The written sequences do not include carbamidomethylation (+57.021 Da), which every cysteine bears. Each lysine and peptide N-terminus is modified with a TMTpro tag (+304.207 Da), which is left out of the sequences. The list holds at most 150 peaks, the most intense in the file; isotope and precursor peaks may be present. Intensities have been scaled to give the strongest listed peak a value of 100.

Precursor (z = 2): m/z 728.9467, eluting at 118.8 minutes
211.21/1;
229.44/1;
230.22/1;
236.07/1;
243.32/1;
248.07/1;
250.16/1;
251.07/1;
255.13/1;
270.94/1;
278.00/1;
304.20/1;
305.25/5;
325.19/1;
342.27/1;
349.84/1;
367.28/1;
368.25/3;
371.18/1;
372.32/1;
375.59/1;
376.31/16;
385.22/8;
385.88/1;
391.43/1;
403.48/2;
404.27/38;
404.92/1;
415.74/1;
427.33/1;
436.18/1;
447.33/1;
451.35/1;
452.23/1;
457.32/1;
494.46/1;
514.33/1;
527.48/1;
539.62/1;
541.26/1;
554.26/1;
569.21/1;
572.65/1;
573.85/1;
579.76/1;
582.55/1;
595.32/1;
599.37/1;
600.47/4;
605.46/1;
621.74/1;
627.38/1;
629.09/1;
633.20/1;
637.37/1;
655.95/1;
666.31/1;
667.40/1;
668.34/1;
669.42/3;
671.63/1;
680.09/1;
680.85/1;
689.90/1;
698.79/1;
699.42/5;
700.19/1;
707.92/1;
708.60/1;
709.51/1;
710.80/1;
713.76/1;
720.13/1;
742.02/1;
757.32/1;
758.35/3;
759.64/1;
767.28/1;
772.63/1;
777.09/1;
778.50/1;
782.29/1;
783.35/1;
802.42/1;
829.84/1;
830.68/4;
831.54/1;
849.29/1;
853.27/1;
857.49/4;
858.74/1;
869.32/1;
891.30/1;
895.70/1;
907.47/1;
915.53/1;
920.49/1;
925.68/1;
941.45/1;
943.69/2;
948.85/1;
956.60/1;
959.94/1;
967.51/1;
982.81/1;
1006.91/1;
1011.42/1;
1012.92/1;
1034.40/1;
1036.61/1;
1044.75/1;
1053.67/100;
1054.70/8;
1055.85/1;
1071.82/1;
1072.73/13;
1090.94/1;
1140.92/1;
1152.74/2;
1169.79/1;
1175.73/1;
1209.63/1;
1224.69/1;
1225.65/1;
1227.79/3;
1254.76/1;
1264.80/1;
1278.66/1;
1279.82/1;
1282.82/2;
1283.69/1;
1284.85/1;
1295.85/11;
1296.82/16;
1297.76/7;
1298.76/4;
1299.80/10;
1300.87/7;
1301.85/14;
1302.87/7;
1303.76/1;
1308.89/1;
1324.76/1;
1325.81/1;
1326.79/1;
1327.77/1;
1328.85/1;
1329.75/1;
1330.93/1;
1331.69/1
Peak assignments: 385.22 y(3) +PIR | 758.35 y(6) +MLE | 857.49 y(7) +V | 1053.67 y(9) +PV | 404.27 b(1) +V | 600.47 b(3) +PV | 699.42 b(4) +V | 830.68 b(5) +M | 943.69 b(6) +L | 1072.73 b(7) +E | 368.25 y(3)-NH3 | 305.25 y(5)-H2O++ | 376.31 a(1) | 831.54 b(5) isotope
Best match: VPVVMLEPIR (confidence 99%)
Modifications: only the fixed ones | Formula: C61[13C]7H118N14[15N]2O16S | Theoretical neutral mass: 1455.8808 Da | Precursor mass error: -1.3 ppm | Matched intensity: 59% | Bond coverage: 6 of 9 | Taxon: Homo sapiens | Precursor neutral mass: 1455.879 Da | Residues whose order the peaks leave open: P2-V3, P8-R10

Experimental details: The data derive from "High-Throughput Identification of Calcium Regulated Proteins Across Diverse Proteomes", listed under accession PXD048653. The sample comes from Homo sapiens. Sample conditions: strain: HEK293T; material: cell lysate, soluble fraction after heating; treatment: thermal gradient 42-62 °C (PISA); fraction: 2. The enzyme used for digestion was trypsin. The peptide ions were fragmented by CID; the mass spectrometer was Orbitrap Eclipse. Fragment tolerance: 0.5 m/z.